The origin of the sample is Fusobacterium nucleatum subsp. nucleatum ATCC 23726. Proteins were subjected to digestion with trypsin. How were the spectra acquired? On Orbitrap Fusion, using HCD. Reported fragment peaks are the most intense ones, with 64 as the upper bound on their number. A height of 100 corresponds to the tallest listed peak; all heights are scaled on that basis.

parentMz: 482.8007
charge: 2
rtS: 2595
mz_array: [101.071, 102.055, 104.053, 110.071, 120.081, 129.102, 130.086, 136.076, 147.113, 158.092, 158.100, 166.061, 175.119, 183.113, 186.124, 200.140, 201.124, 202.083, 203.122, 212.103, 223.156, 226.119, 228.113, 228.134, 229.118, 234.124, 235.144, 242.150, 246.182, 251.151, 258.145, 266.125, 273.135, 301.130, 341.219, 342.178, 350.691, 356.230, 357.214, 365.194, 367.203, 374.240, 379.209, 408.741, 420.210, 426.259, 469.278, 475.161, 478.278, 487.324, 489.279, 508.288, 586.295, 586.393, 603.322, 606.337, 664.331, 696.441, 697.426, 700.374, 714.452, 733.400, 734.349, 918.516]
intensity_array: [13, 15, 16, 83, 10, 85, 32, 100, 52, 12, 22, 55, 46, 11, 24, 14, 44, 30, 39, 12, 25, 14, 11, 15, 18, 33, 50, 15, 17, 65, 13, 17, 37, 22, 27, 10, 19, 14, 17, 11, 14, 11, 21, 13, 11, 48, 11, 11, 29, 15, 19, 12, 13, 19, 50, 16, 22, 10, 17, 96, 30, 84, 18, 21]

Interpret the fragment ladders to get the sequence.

At charge 2+, a precursor m/z of 482.8007 gives a neutral mass of 963.587 Da.

y series read C-terminus first; origin at water plus a proton (19.018):
y1 147.113: +128.095 = K
y2 246.182: +99.069 = V
y3 374.240: +128.058 = Q
y4 487.324: +113.084 = L/I
y5 586.393: +99.069 = V
y6 714.452: +128.059 = Q
Interval from the last y ion to the full peptide (MH+): 250.14 = a gap consistent with H + L/I

b series, read from the N-terminus, starting from a proton (1.007):
b2 251.151: +250.144 = a gap consistent with H + L/I
b3 379.209: +128.058 = Q
b4 478.278: +99.069 = V

Reading, N- to C-terminus: <gap 250.144>QVLQVK (unresolved stretches are given as masses). I and L are not distinguished.

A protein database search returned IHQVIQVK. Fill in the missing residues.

The gap of 250.144 is IH, calculated 250.143.
Peptide mass: 963.587 Da (calculated).

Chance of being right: 0.99
Peak identities: 101.071 is Q immonium | 110.071 is H immonium | 129.102 is y1-H2O | 130.086 is y1-NH3 | 147.113 is y1 | 223.156 is a2 | 246.182 is y2 | 251.151 is b2 | 341.219 is internal QVI | 356.230 is y3-H2O | 357.214 is y3-NH3 | 365.194 is internal HQV | 374.240 is y3 | 379.209 is b3 | 426.259 is y7 2+ | 469.278 is internal QVIQ | 478.278 is b4 | 487.324 is y4 | 586.393 is y5 | 697.426 is y6-NH3 | 714.452 is y6